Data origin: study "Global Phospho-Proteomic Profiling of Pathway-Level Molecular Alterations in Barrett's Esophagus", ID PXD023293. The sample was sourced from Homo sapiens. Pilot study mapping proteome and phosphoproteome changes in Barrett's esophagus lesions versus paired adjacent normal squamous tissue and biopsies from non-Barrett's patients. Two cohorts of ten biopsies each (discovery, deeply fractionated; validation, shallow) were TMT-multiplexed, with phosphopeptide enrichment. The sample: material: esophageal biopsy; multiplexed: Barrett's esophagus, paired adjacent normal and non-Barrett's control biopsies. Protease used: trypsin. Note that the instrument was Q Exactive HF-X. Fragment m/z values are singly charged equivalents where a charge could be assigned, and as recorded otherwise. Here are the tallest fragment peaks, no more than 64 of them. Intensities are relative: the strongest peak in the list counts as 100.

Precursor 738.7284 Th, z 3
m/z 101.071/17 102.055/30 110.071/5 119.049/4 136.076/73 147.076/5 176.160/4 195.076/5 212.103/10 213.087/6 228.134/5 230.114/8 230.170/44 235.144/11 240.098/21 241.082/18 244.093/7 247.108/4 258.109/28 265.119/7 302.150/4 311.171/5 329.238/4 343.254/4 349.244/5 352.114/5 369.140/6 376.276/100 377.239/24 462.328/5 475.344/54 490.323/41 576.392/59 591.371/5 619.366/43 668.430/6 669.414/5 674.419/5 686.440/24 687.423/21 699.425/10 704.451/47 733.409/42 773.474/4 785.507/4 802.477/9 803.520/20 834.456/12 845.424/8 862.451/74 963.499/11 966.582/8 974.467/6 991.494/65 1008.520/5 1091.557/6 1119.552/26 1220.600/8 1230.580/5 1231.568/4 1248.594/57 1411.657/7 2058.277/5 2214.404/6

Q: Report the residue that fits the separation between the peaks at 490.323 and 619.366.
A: Peak-to-peak difference 129.043; matches glutamate (E), residue mass 129.043.

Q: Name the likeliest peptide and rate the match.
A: (+229.16)-FIENEEQEYVQTVK(+229.16) - firm, 99%

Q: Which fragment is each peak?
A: imm(Q) 101.07, imm(E) 102.06, imm(Y) 136.08, internal QT-H2O 212.10, internal VQ 228.13, internal QT 230.11, whole tag 230.17, internal EQ-H2O 240.10, internal EN 244.09, internal EQ 258.11, a1 349.24, y1 376.28, b1 377.24, a2 462.33, y2 475.34, b2 490.32, y3 576.39, a3 591.37, b3 619.37, y4-H2O 686.44, y4-NH3 687.42, y4 704.45, b4 733.41, y5-H2O 785.51, y5 803.52, a5 834.46, b5-NH3 845.42, b5 862.45, a6 963.50, y6 966.58, b6-NH3 974.47, b6 991.49, a7 1091.56, b7 1119.55, a8 1220.60, b8-H2O 1230.58, b8-NH3 1231.57, b8 1248.59, b9 1411.66